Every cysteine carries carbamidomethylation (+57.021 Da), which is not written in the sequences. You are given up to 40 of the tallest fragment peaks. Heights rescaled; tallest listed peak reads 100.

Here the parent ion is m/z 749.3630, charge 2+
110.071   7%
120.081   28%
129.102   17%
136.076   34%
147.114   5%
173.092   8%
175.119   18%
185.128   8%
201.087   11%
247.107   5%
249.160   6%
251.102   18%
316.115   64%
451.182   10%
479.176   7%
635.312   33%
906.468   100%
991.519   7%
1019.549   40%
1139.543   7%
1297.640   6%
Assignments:
- y1 +R, 175.12
- y5, 635.31
- y8 +GTI, 906.47
- y9 +I, 1019.55
- y11 +DY, 1297.64
- b2 +AE, 201.09
- b3 +D, 316.12
- b4 +Y, 479.18
- a2, 173.09
- a4, 451.18
- F immonium, 120.08
- Y immonium, 136.08
Candidate: AEDYIGTIPESFR 99%
Chemical formula: C67H100N16O23 | Precursor mass error: -2.2 ppm | Bond coverage: 6 of 12 | Species: Solanum lycopersicum | Precursor neutral mass: 1496.711 Da

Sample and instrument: Sample origin: Solanum lycopersicum. The sample: strain: Micro-Tom; material: stamens from 10 mm floral buds. Proteins were cut into peptides with trypsin. Acquired on Q Exactive.